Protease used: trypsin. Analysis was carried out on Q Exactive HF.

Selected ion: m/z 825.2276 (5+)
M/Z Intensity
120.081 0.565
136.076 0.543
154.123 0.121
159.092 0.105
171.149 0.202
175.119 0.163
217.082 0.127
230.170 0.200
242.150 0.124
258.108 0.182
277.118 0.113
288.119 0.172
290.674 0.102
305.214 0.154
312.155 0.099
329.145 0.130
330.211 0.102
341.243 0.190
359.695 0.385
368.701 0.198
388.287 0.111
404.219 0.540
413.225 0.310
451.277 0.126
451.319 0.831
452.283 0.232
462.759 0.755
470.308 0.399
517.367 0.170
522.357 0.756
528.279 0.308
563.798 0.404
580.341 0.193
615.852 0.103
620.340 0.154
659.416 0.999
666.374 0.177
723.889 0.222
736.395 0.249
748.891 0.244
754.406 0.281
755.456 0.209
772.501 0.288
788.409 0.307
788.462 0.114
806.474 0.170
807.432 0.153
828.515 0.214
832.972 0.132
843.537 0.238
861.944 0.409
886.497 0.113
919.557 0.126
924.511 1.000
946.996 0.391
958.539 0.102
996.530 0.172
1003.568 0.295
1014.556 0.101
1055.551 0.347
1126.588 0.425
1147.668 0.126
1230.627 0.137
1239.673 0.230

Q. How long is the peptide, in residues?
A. Number of residues: 32.

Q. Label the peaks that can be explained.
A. 451.319: y1 +K[+304.2071], 522.357: y2 +A, 659.416: y3 +H, 330.211: y3^2+, 772.501: y4 +I, 843.537: y5 +A, 1003.568: y6 +C[+57.0215], 615.852: y8^2+ +NL, 666.374: y9^2+ +T, 723.889: y10^2+ +D, 788.409: y11^2+ +E, 861.944: y12^2+ +F, 946.996: y14^2+ +GL, 996.530: y15^2+ +V, 452.283: b1 +[+304.2071]-F, 580.341: b2 +Q, 754.406: b4 +SS, 924.511: b6 +AV, 1055.551: b7 +M, 1126.588: b8 +A, 1239.673: b9 +L, 736.395: b4-H2O, 807.432: b5-H2O, 217.082: internal SE, 242.150: internal LQ, 258.108: internal QE, 277.118: internal FE, 288.119: internal EAS, 329.145: internal QEA, 120.081: immonium F, 136.076: immonium Y, 305.214: whole tag

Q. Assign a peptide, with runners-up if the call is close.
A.
  [+304.2071]-FQSSAVMALQEASEAYLVGLFEDTNLC[+57.0215]AIHAK[+304.2071]: 0.99
Likely also present: [+304.2071]-TLWTILDVTDQMWVPVVR [z=3] - 175.119: y1, 470.308: y4, 755.456: y6, 806.474: b4, 886.497: y7, 919.557: b5, 1014.556: y8, 1147.668: b7, 1230.627: y10